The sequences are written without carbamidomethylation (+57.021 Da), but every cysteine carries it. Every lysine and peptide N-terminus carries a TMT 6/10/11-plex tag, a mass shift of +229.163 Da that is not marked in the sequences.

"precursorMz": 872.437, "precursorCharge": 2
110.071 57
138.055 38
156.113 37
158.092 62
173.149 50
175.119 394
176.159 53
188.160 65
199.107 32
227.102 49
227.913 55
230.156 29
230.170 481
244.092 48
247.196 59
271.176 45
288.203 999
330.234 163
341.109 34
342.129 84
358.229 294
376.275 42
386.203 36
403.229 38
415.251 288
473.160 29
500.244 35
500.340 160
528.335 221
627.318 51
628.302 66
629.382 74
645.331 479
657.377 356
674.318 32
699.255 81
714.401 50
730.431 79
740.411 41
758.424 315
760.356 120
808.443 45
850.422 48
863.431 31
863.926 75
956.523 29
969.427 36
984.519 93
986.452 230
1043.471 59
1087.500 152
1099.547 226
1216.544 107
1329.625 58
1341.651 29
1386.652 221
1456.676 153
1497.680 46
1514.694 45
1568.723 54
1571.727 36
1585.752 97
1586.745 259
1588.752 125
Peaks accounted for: 158.092 [y1-NH3], 175.119 [y1], 199.107 [internal-TP], 227.102 [internal-PE], 230.170 [intact tag], 244.092 [internal-DQ], 271.176 [y2-NH3], 288.203 [y2], 330.234 [a1], 342.129 [internal-PED], 358.229 [b1], 386.203 [y3-NH3], 403.229 [y3], 415.251 [b2], 473.160 [internal-DQND], 500.244 [y4-NH3], 500.340 [a3], 528.335 [b3], 627.318 [y5-H2O], 628.302 [y5-NH3], 629.382 [a4], 645.331 [y5], 657.377 [b4], 699.255 [internal-PEDQND], 730.431 [a5], 740.411 [b5-H2O], 758.424 [b5], 760.356 [y6], 863.431 [prec-H2O++], 863.926 [prec-NH3++], 956.523 [a7], 969.427 [y8-NH3], 984.519 [b7], 986.452 [y8], 1087.500 [y9], 1099.547 [b8], 1216.544 [y10], 1329.625 [y11], 1341.651 [b10], 1386.652 [y12], 1456.676 [b11]
Top candidate: QGIETPEDQNDLR - almost certain, 99%
Modifications: only the fixed ones; Calculated monoisotopic mass: 1742.8638 Da; Intensity explained: 82%; Protein match: Splicing factor 1 (SF1, Q15637); Location: 228-240; Protein's organism: Homo sapiens; Stretches of unproven order: P6-E7, Q9-N10

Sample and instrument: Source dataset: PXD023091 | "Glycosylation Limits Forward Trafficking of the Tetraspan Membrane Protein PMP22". This sample is of Homo sapiens origin. The sample: strain: HEK293; material: cell lysate; treatment: anti-myc co-immunoprecipitation (PMP22 bait); extract: anti-myc immunoprecipitate; method: TMT 6-plex, MudPIT LC-MS/MS. The enzyme used for digestion was trypsin. Method used for fragmentation: HCD.